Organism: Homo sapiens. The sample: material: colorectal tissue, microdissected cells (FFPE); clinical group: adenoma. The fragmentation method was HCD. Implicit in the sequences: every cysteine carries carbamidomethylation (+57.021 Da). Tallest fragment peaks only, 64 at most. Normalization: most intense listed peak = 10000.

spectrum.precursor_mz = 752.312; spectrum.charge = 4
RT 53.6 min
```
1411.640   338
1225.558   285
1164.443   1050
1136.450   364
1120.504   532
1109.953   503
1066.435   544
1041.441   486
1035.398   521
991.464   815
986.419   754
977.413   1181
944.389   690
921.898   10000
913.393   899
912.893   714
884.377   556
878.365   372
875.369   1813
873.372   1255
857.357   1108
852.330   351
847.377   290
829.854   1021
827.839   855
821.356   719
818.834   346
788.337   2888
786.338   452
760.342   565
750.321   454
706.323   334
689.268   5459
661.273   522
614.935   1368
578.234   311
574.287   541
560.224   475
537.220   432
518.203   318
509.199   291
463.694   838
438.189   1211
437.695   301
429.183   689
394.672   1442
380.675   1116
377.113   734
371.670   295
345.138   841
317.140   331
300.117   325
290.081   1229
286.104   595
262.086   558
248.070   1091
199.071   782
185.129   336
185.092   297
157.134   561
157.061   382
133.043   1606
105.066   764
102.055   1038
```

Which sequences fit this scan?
{"CREGGEVSCEPSSCGPHETCRPSGGSLG": "99%"}

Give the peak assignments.
- y18++, 921.898
- b6, 689.268
- b7, 788.337
- b8, 875.369
- a1, 133.043
- b7++, 394.672
- y18+++, 614.935
- y17++, 873.372
- internal-CE, 290.081
- b8++, 438.189
- y19-H2O++, 977.413
- b8-H2O, 857.357
- internal-SC, 248.070
- b10, 1164.443
- imm E, 102.055
- y16++, 829.854
- y18-NH3++, 913.393
- b6++, 345.138
- y10, 991.464
- y19++, 986.419
- internal-SCE, 377.113
- y18-H2O++, 912.893
- b8-H2O++, 429.183
- a7, 760.342
- internal-TC, 262.086
- y20++, 1066.435
- y7, 574.287
- y11, 1120.504
- a6, 661.273
- b9, 1035.398
- y21++, 1109.953
- b5, 560.224
- y15++, 786.338
- a10, 1136.450
- y14, 1411.640
- y14++, 706.323
- b2, 317.140
- b9++, 518.203
- internal-PS, 185.092
- b9-H2O++, 509.199
- a8, 847.377

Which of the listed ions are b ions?
b2, b5, b6, b7, b8, b9 and b10.